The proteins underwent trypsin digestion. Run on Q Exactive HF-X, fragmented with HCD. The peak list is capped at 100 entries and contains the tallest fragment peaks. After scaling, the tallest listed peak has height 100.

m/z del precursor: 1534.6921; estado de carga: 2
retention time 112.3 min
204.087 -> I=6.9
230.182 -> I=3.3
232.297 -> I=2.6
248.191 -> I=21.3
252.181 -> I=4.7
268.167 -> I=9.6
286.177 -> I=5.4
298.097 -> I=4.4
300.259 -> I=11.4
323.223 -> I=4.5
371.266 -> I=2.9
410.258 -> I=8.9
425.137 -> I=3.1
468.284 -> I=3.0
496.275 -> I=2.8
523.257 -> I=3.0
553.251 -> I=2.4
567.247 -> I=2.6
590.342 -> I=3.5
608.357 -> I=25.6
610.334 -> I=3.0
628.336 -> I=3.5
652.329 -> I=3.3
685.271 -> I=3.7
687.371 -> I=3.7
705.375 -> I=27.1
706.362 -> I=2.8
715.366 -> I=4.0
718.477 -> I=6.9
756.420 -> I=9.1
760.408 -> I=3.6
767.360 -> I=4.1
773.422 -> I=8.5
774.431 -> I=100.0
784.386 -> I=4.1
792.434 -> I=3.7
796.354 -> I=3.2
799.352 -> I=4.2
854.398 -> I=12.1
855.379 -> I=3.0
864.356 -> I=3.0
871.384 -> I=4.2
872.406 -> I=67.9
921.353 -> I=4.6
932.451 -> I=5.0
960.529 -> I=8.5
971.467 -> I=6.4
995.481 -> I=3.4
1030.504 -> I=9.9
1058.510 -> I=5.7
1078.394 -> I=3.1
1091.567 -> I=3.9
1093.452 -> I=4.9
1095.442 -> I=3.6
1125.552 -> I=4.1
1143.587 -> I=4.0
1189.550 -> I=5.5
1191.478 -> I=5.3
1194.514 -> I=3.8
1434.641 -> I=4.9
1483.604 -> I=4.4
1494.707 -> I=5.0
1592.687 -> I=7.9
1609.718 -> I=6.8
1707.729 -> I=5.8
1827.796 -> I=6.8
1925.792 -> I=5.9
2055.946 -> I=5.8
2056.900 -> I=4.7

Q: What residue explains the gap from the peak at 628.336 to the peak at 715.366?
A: The peaks are 87.030 apart, matching serine (S) with residue mass 87.032.

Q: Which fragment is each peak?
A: 252.181 [y2+]; 323.223 [y3+]; 410.258 [y4+]; 608.357 [y6+]; 872.406 [y8+]; 971.467 [y9+]; 1058.510 [y10+]; 1189.550 [y11+]; 1592.687 [y15+]; 1707.729 [y16+]; 1925.792 [y18+]; 286.177 [b3+]; 628.336 [b6+]; 715.366 [b7+]; 1030.504 [b10+]; 1143.587 [b11+]; 590.342 [y6-H2O+]; 774.431 [y8-H3PO4+]; 854.398 [y8-H2O+]; 855.379 [y8-NH3+]; 960.529 [y10-H3PO4+]; 1091.567 [y11-H3PO4+]; 1494.707 [y15-H3PO4+]; 1609.718 [y16-H3PO4+]; 1827.796 [y18-H3PO4+]; 2055.946 [y20-H3PO4+]; 268.167 [b3-H2O+]; 496.275 [b5-NH3+]; 784.386 [b8-H2O+]; 687.371 [a7+]

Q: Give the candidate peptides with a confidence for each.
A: LTALNDSSLDLSMDSDNSMSVPS(ph)PTSATK(+4)
Confidence in the match: 99%

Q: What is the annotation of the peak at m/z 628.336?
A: The peak at m/z 628.336 comes from b6+, that is, the first 6 residues (LTALND), charge 1+.

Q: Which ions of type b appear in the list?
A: b3, b6, b7, b10 and b11.

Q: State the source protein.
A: Poly(A) polymerase alpha (PAPOLA, P51003), residues 515 to 543.

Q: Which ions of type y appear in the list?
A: y2, y3, y4, y6, y8, y9, y10, y11, y15, y16 and y18.